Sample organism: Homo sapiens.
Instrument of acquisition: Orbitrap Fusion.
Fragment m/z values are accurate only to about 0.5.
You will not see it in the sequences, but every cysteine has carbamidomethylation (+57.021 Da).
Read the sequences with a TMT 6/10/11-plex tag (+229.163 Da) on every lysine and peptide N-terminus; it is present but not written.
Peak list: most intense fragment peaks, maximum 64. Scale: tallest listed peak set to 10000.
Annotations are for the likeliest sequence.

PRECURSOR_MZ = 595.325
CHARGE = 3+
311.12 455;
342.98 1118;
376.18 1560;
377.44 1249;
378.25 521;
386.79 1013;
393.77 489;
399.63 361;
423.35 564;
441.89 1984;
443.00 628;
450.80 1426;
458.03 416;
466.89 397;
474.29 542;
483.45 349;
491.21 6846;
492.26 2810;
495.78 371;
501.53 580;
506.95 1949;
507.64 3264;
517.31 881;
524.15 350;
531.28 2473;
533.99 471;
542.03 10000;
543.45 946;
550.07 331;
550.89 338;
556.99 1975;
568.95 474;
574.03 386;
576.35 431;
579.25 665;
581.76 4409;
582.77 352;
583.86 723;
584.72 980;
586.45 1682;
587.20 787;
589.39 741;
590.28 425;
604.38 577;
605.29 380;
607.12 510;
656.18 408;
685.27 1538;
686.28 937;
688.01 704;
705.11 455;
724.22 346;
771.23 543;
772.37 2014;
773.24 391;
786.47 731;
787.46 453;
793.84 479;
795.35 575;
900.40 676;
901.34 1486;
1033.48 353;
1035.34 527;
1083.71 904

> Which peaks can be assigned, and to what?
542.03 [b8-H3PO4++]; 491.21 [y2]; 581.76 [b8-H2O++]; 507.64 [b7++]; 492.26 [y2 isotope]; 772.37 [b5]; 441.89 [b6-H2O++]; 506.95 [y6++]; 376.18 [y1]; 685.27 [b4]; 450.80 [b6++]; 386.79 [b5++]; 786.47 [y5-H3PO4]; 900.40 [b6]; 604.38 [y3]; 771.23 [y4]; 393.77 [y5-H3PO4++]; 787.46 [y5-H3PO4 isotope]; 773.24 [b5 isotope]

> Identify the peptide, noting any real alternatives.
LENVSQLS[+79.9663]LDK
Probability correct: 0.99
Other candidates: none